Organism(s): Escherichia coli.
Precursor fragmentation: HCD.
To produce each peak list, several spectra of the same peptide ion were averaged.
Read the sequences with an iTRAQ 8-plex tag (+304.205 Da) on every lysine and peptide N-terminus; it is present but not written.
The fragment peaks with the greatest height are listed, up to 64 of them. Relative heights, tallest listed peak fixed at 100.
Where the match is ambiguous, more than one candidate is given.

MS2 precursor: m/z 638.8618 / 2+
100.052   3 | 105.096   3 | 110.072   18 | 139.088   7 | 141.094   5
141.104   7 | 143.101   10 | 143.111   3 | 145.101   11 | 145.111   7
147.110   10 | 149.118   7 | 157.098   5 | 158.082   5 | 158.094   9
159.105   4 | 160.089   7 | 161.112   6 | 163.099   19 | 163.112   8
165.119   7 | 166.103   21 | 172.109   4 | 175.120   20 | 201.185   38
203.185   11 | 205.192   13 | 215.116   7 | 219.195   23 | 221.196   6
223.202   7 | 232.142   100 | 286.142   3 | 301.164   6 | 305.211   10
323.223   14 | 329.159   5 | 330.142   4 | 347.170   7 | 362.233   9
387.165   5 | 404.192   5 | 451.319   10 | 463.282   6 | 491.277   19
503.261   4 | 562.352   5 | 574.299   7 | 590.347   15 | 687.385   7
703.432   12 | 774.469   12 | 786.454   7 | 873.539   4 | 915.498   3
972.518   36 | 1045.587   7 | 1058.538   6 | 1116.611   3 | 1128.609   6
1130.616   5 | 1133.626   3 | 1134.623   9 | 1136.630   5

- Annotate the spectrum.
  175.12 (y1 +R), 232.14 (y2 +G), 347.17 (y3 +N[+0.9840]), 404.19 (y4 +G), 503.26 (y5 +V), 574.30 (y6 +A), 687.39 (y7 +L), 786.45 (y8 +V), 915.50 (y9 +E), 362.23 (b1 +G), 491.28 (b2 +E), 590.35 (b3 +V), 703.43 (b4 +L), 774.47 (b5 +A), 873.54 (b6 +V), 1045.59 (b8 +GN[+0.9840]), 158.09 (y1-NH3), 215.12 (y2-NH3), 329.16 (y3-H2O), 330.14 (y3-NH3), 387.17 (y4-NH3), 463.28 (a2), 562.35 (a3), 157.10 (internal VG), 305.21 (whole tag)

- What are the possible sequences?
  - GEVLAVGN[+0.9840]GR (high)

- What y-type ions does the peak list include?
  y1, y2, y3, y4, y5, y6, y7, y8 and y9.